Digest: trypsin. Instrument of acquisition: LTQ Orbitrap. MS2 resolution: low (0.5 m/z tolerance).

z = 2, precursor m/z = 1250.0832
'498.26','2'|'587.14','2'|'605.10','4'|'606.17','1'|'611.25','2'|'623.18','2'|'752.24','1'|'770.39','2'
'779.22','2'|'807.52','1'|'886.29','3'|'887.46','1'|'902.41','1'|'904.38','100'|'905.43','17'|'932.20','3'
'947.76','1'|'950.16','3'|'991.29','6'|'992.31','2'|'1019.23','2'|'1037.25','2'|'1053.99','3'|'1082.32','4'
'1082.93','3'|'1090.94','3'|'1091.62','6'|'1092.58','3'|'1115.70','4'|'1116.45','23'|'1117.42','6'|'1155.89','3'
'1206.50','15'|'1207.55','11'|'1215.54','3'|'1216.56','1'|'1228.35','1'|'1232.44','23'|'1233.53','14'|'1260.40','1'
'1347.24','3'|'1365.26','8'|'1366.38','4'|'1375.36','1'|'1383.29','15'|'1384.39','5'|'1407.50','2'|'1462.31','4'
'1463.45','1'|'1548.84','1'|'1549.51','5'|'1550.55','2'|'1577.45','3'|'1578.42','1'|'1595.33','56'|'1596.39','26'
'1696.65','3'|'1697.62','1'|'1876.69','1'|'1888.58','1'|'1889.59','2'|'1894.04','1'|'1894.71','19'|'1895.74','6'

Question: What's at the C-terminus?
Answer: That is lysine (K).

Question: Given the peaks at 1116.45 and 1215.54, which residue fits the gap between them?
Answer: They sit 99.09 apart, and that matches valine (V) (residue mass 99.07).

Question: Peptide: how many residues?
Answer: A total of 23 residues.

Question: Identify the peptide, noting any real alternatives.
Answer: MGFGPDPTFSSC[Carbamidomethyl]VPDPPVISEEK[Label:13C(6)]
Confidence: high

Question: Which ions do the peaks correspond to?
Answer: 904.38 y8; 1595.33 b15; 1596.39 b15 isotope; 1116.45 y10; 1894.71 y17; 905.43 y8 isotope; 1383.29 b13; 1365.26 b13-H2O; 1117.42 y10 isotope; 1895.74 y17 isotope; 1384.39 b13 isotope; 1549.51 y14; 605.10 b6; 1082.32 y20^2; 1366.38 b13-H2O isotope; 950.16 b9; 932.20 b9-H2O; 886.29 y8-H2O; 1155.89 y21^2; 1577.45 b15-H2O; 1053.99 y19^2; 1696.65 y15; 1215.54 y11; 498.26 y4; 1550.55 y14 isotope; 611.25 y5; 887.46 y8-H2O isotope; 1578.42 b15-H2O isotope; 1888.58 b18; 1216.56 y11 isotope; 1697.62 y15 isotope; 606.17 b6 isotope

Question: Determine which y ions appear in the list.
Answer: y4, y5, y8, y10, y11, y14, y15, y17, y19, y20 and y21.

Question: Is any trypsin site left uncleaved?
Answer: No missed sites.

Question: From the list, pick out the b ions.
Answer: b6, b9, b13, b15 and b18.